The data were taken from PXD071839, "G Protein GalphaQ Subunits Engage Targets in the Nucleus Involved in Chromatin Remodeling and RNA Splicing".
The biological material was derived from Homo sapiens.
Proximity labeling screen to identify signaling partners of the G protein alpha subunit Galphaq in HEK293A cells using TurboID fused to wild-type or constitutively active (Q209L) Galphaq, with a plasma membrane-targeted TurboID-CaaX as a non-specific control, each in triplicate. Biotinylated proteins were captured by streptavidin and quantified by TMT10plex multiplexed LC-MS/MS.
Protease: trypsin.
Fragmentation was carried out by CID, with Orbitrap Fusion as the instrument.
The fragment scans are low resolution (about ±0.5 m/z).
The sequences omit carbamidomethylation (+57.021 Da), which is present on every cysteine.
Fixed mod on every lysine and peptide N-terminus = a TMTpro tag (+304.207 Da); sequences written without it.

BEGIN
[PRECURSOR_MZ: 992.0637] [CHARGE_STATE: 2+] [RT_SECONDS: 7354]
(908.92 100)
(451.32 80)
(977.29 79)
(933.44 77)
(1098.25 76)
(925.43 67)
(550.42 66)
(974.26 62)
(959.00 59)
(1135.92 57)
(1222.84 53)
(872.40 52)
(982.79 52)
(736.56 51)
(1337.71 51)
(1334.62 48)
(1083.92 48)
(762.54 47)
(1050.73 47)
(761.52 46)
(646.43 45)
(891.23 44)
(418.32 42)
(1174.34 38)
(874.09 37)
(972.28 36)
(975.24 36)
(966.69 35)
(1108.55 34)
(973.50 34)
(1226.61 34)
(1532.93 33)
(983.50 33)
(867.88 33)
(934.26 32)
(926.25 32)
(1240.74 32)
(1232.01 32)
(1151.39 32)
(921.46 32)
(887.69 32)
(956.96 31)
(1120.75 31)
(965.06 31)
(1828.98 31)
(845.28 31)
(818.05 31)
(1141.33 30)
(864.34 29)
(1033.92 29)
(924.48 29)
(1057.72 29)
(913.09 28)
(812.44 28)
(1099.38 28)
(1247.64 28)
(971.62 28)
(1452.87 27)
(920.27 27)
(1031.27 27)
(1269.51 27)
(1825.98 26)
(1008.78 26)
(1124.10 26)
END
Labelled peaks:
mz,ion
451.32,y1
550.42,y2
736.56,y4
1050.73,y7
1222.84,y9
1337.71,y10
1452.87,y11
418.32,b1
646.43,b3
761.52,b4
933.44,b6
1247.64,b9
1334.62,b10
1532.93,b12
982.79,precursor-H2O²⁺
934.26,b6 isotope
Potential peptides:
- IIDDGDSNLSVVK, probability 99%
Modified residues: only the fixed ones | Monoisotopic mass: 1982.1181 Da | Share of listed intensity explained: 30% | Bonds covered: 9 of 12 | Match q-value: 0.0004 | Precursor neutral mass: 1982.113 Da